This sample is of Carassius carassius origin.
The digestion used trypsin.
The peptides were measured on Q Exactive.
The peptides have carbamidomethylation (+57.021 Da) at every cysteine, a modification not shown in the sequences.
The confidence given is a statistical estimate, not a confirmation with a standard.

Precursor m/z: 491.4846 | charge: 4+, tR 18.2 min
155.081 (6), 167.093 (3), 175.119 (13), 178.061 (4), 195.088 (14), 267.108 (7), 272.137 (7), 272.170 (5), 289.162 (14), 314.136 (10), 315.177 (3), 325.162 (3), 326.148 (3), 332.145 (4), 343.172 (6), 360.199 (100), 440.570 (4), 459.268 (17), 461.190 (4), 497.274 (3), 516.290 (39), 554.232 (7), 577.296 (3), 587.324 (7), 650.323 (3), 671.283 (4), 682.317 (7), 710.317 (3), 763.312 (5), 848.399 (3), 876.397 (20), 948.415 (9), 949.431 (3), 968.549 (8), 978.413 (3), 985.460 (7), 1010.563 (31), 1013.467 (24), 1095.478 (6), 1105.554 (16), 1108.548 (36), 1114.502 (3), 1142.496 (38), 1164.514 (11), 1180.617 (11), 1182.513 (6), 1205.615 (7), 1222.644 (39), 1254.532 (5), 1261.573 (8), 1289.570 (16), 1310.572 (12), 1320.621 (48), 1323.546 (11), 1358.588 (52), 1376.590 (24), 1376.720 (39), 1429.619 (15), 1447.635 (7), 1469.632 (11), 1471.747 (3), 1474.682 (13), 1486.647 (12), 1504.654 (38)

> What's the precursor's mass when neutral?
1961.909 Da. Working: subtract the proton mass 1.00728 from the m/z, then multiply by 4.

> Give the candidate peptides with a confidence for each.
{"GHHETSNIHEFSAGVANR": "99%"}

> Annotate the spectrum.
a2: 167.093
y1: 175.119
b2: 195.088
HE internal: 267.108
y2-NH3: 272.137
y2: 289.162
b3-H2O: 314.136
b3: 332.145
y3-NH3: 343.172
y3: 360.199
y4: 459.268
b4: 461.190
y5: 516.290
y6: 587.324
b7: 763.312
a8: 848.399
b8: 876.397
a10: 1114.502
b10: 1142.496
a11: 1261.573
b11: 1289.570
b12-H2O: 1358.588
b12: 1376.590
b13-H2O: 1429.619
b13: 1447.635
b14-H2O: 1486.647
b14: 1504.654

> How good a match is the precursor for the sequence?
Calculated m/z 491.4846 implies an error of 0.0 ppm.